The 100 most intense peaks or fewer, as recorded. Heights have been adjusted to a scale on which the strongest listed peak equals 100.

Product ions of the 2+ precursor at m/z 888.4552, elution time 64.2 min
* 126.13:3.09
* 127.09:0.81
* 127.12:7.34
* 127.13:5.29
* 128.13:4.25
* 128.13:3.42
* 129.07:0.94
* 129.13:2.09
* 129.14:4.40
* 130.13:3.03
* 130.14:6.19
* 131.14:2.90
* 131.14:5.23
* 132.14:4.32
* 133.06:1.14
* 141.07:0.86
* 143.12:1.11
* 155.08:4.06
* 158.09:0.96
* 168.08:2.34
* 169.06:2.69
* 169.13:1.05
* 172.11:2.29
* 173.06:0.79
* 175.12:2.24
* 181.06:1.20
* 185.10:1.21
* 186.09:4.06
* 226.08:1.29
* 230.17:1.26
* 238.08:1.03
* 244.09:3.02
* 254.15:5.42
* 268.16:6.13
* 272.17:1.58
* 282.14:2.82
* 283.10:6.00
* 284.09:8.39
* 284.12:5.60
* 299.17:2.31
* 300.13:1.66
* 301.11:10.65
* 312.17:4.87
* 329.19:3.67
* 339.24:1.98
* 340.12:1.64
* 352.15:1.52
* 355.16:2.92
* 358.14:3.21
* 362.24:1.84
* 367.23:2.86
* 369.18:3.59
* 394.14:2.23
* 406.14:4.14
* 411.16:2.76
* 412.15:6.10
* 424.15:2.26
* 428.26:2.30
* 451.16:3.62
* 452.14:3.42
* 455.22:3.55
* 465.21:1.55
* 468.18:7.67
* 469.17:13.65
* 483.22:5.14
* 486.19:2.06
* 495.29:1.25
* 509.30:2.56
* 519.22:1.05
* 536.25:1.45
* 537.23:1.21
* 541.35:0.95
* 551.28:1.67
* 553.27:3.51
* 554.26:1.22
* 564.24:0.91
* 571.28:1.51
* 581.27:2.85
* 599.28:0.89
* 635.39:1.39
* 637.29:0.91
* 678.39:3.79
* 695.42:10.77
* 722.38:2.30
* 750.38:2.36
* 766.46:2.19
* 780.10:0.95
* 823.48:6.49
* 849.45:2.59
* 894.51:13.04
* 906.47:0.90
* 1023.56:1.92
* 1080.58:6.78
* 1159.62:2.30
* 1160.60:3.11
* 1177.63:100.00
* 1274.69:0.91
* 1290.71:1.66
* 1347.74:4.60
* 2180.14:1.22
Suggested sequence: QGDQGIPGEAGAPGLVGPR
Assignment confidence: 99%
Mods: none
Precursor error: -0.2 ppm
Share of listed intensity explained: 80%
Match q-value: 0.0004
From protein: Collagen alpha-1(II) chain (Col2a1, P28481)
Location: 680-698
Measured neutral mass: 1774.896 Da
Order taken from the database: Q1-G2, P13-G14
Ions assigned: 126.13 reporter ion; 127.09 PG-CO internal; 127.12 reporter ion; 127.13 reporter ion; 128.13 reporter ion; 128.13 reporter ion; 129.07 AG internal; 129.13 reporter ion; 129.14 reporter ion; 130.13 reporter ion; 130.14 reporter ion; 131.14 reporter ion; 131.14 reporter ion; 132.14 reporter ion; 155.08 PG internal; 158.09 a2; 168.08 b2-H2O; 169.06 b2-NH3; 173.06 GD internal; 175.12 y1; 186.09 b2; 244.09 DQ internal; 268.16 GIP internal; 272.17 y2; 283.10 b3-H2O; 284.09 b3-NH3; 284.12 PGE internal; 299.17 QGI internal; 301.11 b3; 312.17 y3-NH3; 329.19 y3; 355.16 PGEA internal; 358.14 GDQG internal; 367.23 PGLV internal; 411.16 b4-H2O; 412.15 b4-NH3; 428.26 y4; 468.18 b5-H2O; 469.17 b5-NH3; 483.22 PGEAGA internal; 486.19 b5; 541.35 y5; 571.28 a6; 581.27 b6-H2O; 599.28 b6; 678.39 y7-NH3; 695.42 y7; 766.46 y8; 823.48 y9; 894.51 y10; 1023.56 y11; 1080.58 y12; 1159.62 y13-H2O; 1160.60 y13-NH3; 1177.63 y13; 1290.71 y14; 1347.74 y15

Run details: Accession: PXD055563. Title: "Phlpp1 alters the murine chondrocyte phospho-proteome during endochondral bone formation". Sampled organism(s): Mus musculus. Experimental condition: material: chondrocytes; extract: total protein (unenriched); fraction: 06. Digestion protease: trypsin. Instrument | Orbitrap Fusion Lumos.